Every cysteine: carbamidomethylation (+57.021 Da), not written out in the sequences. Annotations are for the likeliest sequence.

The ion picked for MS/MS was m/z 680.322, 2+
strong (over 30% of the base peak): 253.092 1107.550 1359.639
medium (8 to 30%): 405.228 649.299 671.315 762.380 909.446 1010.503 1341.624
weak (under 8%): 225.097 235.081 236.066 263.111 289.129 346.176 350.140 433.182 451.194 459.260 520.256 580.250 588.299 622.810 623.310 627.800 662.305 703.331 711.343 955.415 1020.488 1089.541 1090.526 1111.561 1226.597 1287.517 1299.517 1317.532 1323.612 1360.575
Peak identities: 225.097 = a2, 235.081 = b2-H2O, 253.092 = b2, 289.129 = y2-NH3, 346.176 = PTF internal, 350.140 = b3, 405.228 = y3, 433.182 = b4-H2O, 451.194 = b4, 459.260 = PTFI internal, 520.256 = y4, 580.250 = b5-H2O, 588.299 = PTFIE internal, 622.810 = y10++, 623.310 = y10++ M+1, 649.299 = y5, 671.315 = precursor-H2O++, 703.331 = PTFIED internal, 711.343 = b6, 762.380 = y6, 909.446 = y7, 955.415 = b8, 1010.503 = y8, 1089.541 = y9-H2O, 1090.526 = y9-NH3, 1107.550 = y9, 1226.597 = y10-H2O, 1359.639 = precursor
Sequences that fit: {"DHPTFIEDVMR": "99%"}
PTMs: none
Monoisotopic mass: 1358.6289 Da
Backbone bonds with an ion: 8 of 10
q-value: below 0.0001
Taxon: Caulobacter vibrioides
Measured neutral mass: 1358.629 Da
Residues whose order the peaks leave open: V9-R11

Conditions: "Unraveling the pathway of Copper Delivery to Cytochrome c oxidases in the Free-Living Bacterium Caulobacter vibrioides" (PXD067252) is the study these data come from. The sample material stems from Caulobacter vibrioides NA1000. The sample was digested using trypsin. The instrument in this experiment was timsTOF Pro.